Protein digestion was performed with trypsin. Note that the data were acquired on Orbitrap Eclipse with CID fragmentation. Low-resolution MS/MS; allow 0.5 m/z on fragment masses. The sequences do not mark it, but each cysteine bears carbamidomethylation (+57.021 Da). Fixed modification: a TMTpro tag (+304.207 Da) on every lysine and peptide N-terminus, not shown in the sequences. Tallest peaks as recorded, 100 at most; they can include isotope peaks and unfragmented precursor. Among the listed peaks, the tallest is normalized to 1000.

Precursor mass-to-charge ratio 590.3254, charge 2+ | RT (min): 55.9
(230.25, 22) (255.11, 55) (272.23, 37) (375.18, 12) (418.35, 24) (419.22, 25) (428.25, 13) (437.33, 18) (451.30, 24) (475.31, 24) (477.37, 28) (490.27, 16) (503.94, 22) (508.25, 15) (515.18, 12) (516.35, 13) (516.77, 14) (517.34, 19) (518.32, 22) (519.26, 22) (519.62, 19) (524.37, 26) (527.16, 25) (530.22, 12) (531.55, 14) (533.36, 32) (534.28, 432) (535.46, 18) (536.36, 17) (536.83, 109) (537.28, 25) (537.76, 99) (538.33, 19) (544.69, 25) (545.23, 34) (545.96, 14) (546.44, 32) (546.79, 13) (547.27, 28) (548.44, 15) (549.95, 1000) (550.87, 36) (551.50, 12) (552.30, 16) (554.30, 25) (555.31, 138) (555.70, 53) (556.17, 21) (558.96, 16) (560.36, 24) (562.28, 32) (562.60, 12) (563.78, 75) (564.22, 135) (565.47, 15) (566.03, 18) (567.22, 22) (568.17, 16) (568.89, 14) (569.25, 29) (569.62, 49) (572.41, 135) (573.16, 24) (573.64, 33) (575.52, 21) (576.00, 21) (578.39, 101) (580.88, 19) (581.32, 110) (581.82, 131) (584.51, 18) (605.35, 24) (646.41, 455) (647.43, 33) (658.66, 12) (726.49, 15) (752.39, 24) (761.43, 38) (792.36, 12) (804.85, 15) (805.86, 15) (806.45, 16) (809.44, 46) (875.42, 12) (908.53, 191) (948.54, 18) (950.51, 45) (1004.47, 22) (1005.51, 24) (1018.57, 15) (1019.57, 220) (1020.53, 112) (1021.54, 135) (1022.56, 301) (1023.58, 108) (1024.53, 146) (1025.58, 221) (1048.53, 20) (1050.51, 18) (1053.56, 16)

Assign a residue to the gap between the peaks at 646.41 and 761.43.
The residue mass of aspartate (D) is 115.03, which matches the gap of 115.02.

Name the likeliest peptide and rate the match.
NDAFGVPR
Confidence: almost certain, 99%

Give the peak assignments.
255.11 y(2)-NH3, 272.23 y(2), 419.22 b(1), 534.28 b(2), 535.46 b(2) iso1, 581.32 prec-H2O++, 605.35 b(3), 646.41 y(6), 647.43 y(6) iso1, 752.39 b(4), 761.43 y(7), 809.44 b(5), 908.53 b(6), 1005.51 b(7)

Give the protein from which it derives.
ABC transporter (Iron.B12.siderophore.hemin), periplasmic substrate-binding component (KY5_0613c, A0A291Q1L7), residues 121 to 128.

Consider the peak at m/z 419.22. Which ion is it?
The ion at m/z 419.22 is b(1), corresponding to the first residue (N), charge 1+.

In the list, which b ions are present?
b1, b2, b3, b4, b5, b6 and b7.

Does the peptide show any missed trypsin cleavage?
The peptide contains none.